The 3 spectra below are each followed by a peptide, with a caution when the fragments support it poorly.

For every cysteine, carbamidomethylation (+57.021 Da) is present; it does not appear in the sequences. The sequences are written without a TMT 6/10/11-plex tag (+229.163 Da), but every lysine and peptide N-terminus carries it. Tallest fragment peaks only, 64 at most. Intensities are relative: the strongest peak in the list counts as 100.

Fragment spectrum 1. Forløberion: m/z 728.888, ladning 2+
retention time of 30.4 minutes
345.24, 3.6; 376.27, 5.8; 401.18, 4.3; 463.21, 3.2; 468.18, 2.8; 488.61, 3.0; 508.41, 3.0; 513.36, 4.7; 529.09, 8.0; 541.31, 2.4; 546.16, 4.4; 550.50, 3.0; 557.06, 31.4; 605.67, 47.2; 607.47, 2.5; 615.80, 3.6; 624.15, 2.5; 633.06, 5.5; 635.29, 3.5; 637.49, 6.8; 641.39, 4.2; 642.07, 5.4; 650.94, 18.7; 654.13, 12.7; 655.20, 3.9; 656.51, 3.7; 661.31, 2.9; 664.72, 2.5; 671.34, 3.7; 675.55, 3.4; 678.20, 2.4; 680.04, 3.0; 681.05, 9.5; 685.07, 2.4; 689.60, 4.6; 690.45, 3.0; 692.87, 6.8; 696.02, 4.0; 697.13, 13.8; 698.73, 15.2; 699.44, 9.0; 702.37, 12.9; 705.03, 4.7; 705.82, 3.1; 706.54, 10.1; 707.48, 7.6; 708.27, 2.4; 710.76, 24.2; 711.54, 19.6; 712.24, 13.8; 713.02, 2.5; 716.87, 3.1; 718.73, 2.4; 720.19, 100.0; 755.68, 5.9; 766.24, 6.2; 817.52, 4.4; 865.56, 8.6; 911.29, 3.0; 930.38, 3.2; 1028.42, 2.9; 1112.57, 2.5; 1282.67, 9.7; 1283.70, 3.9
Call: DSNRPSGIPER (prob. 95%)
Fragment assignments: 401.18 y3 | 1112.57 y10 | 557.06 y10(2+) | 345.24 b1 | 546.16 b3 | 702.37 b4 | 1282.67 b10 | 641.39 y6-NH3 | 529.09 b3-NH3 or b8(2+) | 720.19 precursor-H2O(2+) | 1283.70 b10 isotope

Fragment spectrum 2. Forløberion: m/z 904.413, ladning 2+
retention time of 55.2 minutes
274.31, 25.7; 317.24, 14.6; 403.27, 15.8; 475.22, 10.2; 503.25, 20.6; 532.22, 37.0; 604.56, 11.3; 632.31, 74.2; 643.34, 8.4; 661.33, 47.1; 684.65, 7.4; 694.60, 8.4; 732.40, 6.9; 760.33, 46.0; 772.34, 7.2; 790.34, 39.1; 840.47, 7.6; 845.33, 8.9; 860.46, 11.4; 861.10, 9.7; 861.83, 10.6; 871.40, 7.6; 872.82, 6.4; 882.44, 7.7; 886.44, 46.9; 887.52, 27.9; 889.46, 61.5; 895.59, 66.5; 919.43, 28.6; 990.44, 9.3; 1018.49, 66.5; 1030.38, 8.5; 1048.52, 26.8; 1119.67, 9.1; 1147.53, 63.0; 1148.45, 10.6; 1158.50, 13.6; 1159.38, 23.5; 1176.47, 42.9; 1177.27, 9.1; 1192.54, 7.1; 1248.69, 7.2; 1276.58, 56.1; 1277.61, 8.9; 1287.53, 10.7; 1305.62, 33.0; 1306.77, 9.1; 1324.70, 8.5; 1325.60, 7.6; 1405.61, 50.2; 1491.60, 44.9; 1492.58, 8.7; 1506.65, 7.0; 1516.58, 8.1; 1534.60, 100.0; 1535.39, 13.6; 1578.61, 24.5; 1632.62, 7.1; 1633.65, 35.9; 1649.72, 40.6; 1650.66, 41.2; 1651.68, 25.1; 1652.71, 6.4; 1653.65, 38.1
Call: SWEQEEEEEEVR (prob. 99%)
Fragment assignments: 274.31 y2 | 403.27 y3 | 532.22 y4 | 661.33 y5 | 790.34 y6 | 919.43 y7 | 1048.52 y8 | 1176.47 y9 | 1305.62 y10 | 1491.60 y11 | 317.24 b1 | 503.25 b2 | 632.31 b3 | 760.33 b4 | 889.46 b5 | 1018.49 b6 | 1147.53 b7 | 1276.58 b8 | 1405.61 b9 | 1534.60 b10 | 1633.65 b11 | 643.34 y5-H2O | 772.34 y6-H2O | 1030.38 y8-H2O | 1158.50 y9-H2O | 1287.53 y10-H2O | 871.40 b5-H2O | 1516.58 b10-H2O | 475.22 a2 | 732.40 a4 | 990.44 a6 | 1248.69 a8 | 1506.65 a10 | 895.59 precursor-H2O(2+) | 1148.45 b7 isotope | 1277.61 b8 isotope | 1306.77 y10 isotope | 1492.58 y11 isotope

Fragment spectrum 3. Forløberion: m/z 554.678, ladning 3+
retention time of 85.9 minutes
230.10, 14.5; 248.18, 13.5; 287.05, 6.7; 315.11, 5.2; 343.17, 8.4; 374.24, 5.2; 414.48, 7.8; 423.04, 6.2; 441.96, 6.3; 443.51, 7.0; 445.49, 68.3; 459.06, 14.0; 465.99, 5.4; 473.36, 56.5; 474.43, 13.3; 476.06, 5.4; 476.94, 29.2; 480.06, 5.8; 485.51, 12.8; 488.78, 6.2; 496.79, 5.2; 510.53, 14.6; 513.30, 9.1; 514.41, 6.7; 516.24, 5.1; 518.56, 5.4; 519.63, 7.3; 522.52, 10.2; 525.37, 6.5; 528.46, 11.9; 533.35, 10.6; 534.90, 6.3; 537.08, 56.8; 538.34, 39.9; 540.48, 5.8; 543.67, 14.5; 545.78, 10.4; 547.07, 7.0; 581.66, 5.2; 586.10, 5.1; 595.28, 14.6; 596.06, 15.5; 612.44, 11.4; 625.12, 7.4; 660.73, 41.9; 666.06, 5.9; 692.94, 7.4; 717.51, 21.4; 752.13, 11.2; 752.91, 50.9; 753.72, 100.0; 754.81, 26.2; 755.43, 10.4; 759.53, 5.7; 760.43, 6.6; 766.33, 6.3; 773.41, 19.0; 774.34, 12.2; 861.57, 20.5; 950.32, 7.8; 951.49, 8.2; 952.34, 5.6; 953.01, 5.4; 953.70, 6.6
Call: IAVMELFRPK (prob. 60%)
Fragment assignments: 473.36 y2 | 445.49 y5(2+) | 625.12 y8(2+) | 660.73 y9(2+) | 343.17 b1 | 414.48 b2 | 513.30 b3 | 773.41 b5 | 595.28 b8(2+) | 612.44 y3-NH3 | 759.53 y4-NH3 | 755.43 b5-H2O | 485.51 a3 | 474.43 y2 isotope | 774.34 b5 isotope

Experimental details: Taxon: Homo sapiens. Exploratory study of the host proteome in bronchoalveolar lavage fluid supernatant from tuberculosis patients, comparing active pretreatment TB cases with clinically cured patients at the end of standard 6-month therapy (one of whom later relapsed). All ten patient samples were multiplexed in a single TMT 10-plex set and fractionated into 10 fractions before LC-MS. The peptides result from digestion with trypsin. MS instrument: Orbitrap Fusion Lumos | fragmentation: CID. Fragment m/z values are accurate only to about 0.5.